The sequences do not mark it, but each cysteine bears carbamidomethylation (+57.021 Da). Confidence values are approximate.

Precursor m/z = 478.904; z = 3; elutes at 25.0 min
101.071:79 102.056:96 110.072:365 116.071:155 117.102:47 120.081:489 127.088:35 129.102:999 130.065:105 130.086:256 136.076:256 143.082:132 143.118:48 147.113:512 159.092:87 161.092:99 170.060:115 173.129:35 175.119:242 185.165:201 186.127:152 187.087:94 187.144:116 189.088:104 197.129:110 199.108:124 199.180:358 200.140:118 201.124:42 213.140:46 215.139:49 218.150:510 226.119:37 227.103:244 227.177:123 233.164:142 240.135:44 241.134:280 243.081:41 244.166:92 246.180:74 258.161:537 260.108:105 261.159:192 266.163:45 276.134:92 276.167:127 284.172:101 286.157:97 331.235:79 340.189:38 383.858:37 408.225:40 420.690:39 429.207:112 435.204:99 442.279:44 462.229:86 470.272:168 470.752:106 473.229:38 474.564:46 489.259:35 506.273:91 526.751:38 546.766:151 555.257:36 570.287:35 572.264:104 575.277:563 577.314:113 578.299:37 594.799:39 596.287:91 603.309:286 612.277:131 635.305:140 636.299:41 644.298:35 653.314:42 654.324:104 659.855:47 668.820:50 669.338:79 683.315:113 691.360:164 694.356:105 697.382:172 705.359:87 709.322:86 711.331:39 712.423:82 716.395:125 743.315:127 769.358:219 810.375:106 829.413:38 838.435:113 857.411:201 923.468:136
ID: WVPEITHHCQK
P(correct): 99%
PTMs: only the fixed ones | Elemental formula: C64H95N19O17S | Bonds covered: 8 of 10 | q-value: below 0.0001 | Neutral mass: 1433.690 Da | Stretches of unproven order: W1-V2, C9-Q10
Interpreted peaks: 147.11 (y1) | 435.20 (y3) | 572.26 (y4) | 709.32 (y5) | 810.38 (y6) | 923.47 (y7) | 462.23 (y7^2+) | 526.75 (y8^2+) | 575.28 (y9^2+) | 383.86 (y9^3+) | 286.16 (b2) | 129.10 (y1-H2O) | 130.09 (y1-NH3) | 258.16 (a2) | 473.23 (parent-NH3^3+) | 340.19 (int. PEI) | 489.26 (int. ITHH) | 578.30 (int. PEITH) | 101.07 (imm(Q)) | 102.06 (imm(E)) | 110.07 (imm(H)) | 159.09 (imm(W))

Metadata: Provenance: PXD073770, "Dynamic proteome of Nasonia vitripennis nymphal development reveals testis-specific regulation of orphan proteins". In terms of species, the sample is from Nasonia vitripennis. The proteins underwent trypsin digestion. Spectra were acquired on Q Exactive HF.